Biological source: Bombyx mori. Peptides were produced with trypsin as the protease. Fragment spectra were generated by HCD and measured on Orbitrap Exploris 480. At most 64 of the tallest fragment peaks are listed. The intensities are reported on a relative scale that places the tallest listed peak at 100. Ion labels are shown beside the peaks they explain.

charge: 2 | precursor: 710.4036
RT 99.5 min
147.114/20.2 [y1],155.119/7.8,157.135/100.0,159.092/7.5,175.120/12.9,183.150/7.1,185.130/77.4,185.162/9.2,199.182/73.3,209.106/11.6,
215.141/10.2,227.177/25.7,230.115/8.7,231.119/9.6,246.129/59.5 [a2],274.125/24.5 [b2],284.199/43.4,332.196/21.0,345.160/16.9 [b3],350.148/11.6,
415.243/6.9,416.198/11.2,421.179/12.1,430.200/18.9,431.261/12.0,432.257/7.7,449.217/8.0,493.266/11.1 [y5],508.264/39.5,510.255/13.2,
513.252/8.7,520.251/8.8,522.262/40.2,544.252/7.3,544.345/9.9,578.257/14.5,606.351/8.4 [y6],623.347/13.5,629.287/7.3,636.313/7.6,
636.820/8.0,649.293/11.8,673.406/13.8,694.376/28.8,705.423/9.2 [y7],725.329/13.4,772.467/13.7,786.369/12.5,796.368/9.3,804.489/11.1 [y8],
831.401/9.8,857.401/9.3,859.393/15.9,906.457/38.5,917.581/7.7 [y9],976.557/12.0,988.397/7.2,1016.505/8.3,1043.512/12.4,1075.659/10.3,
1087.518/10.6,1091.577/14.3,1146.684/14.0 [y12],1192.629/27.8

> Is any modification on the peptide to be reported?
Yes, specifically carbamidomethylation on C1.

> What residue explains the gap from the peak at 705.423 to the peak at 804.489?
The gap is 99.066, which matches valine (V), residue mass 99.068.

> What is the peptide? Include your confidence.
C[Carbamidomethyl]LASAIVVITTSGK, 98%

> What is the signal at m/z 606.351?
Ion y6 is the peak at m/z 606.351: the last 6 residues (ITTSGK), charge 1+.

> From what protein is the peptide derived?
Pyruvate kinase (A0A8R1WK82), residues 488 to 501; it is shared, with other genes numbering 2.

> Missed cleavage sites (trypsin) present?
None.